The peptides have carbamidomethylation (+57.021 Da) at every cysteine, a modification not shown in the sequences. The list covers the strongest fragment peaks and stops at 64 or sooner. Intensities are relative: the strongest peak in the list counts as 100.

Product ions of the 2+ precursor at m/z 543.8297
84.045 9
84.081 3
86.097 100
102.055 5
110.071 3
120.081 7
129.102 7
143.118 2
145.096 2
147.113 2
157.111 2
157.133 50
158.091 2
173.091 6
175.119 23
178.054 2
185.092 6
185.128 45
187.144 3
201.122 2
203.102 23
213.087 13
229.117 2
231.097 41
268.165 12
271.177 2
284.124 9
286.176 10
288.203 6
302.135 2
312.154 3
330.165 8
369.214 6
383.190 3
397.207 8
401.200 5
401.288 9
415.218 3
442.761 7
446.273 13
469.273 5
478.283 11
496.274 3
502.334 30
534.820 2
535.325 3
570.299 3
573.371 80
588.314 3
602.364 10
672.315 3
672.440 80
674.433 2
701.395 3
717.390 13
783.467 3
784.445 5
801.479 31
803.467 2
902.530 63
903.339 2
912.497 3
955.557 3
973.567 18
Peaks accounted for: y1 (175.119) | y2 (288.203) | y3 (401.288) | y4 (502.334) | y5 (573.371) | y6 (672.440) | y7 (801.479) | y8 (902.530) | y9 (973.567) | b2 (185.128) | b3 (286.176) | b4 (415.218) | y1-NH3 (158.091) | y2-NH3 (271.177) | y7-H2O (783.467) | y8-H2O^2 (442.761) | y9-H2O (955.557) | y9-H2O^2 (478.283) | b3-H2O (268.165) | b4-H2O (397.207) | b5-H2O (496.274) | a2 (157.133) | parent-H2O^2 (534.820) | int. AT-CO (145.096) | int. AT (173.091) | int. EV-CO (201.122) | int. TE-CO (203.102) | int. TE-H2O (213.087) | int. EV (229.117) | int. TE (231.097) | int. ATE-H2O (284.124) | int. ATE (302.135) | int. TEV-H2O (312.154) | int. TEV (330.165) | int. ATEV (401.200) | E-H2O immonium (84.045) | L/I immonium (86.097) | E immonium (102.055) | parent-H2O^2 iso1 (535.325)
Peptide call: LATEVATLLR
Chance of being right: 0.99
Close rivals: none close
Modifications: none
Calculated mass: 1085.6445 Da
Matched intensity: 87%
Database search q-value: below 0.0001
From protein: Large ribosomal subunit protein uL13 (rplM, A0A9R0NRE3)
Organism: Amycolatopsis mediterranei
Neutral mass: 1085.645 Da
Stretches of unproven order: none
Further peaks fit a co-eluting peptide: KFGGPTITLDGVTVAR/3 at m/z 544.64, with y4 (446.273) | b6 (588.314) | y6 (602.364) | b7 (701.395) | y7 (717.390)

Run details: Sample source (organism): Amycolatopsis mediterranei S699. Sample details: material: cells. The peptides result from digestion with trypsin. The mass spectrometer used for acquisition was Q Exactive.